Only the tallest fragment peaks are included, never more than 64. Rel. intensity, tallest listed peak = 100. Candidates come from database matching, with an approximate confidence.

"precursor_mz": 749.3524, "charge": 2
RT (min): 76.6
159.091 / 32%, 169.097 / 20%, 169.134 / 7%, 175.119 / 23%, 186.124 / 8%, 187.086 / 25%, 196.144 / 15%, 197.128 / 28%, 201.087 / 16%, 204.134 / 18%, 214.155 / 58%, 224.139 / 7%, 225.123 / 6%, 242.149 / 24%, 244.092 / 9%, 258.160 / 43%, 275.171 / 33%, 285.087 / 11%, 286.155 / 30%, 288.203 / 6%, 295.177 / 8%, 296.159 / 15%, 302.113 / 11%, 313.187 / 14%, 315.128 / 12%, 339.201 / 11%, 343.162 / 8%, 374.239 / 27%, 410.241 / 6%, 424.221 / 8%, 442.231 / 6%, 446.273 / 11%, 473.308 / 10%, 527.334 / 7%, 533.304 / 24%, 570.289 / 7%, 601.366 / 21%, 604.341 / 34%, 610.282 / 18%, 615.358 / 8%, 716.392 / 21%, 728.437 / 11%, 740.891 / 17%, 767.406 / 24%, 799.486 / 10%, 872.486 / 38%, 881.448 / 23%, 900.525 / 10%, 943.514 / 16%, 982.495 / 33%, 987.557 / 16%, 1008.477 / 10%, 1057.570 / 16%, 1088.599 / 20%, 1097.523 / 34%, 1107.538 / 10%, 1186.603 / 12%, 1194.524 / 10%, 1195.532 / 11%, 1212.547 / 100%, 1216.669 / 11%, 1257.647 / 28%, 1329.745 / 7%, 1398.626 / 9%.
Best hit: VWDDTNYASGTLR, confident
Modified residues: none | Molecular formula: C65H96N18O23 | Calculated mass: 1496.6896 Da | Precursor error: +0.5 ppm | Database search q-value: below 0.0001 | Species: Ruegeria pomeroyi | Observed mass: 1496.690 Da | Residues the ladder does not order: G10-T11
Ion assignments:
| m/z | ion |
|---|---|
| 159.091 | W immonium |
| 175.119 | y1 |
| 258.160 | a2 |
| 286.155 | b2 |
| 288.203 | y2 |
| 446.273 | y4 |
| 533.304 | y5 |
| 604.341 | y6 |
| 767.406 | y7 |
| 881.448 | y8 |
| 982.495 | y9 |
| 1097.523 | y10 |
| 1195.532 | y11-17 |
| 1212.547 | y11 |
| 1398.626 | y12 |
Probable second peptide in the scan: QIAENAGVDGAVVAGK [z=2] - y2 204.134, b2 242.149, y3 275.171, b3 313.187, y4 374.239, b4 442.231, y5 473.308, y7 601.366, y8 716.392, y10 872.486, y11 943.514, y12 1057.570, y13 1186.603, y14 1257.647

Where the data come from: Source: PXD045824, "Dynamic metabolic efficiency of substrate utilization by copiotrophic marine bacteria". The study's record names Alteromonas macleodii and Ruegeria pomeroyi DSS-3. Sample conditions: strain: DSS-3; material: cells; medium: acetate. The protease here was trypsin. Note that the instrument was Orbitrap Fusion.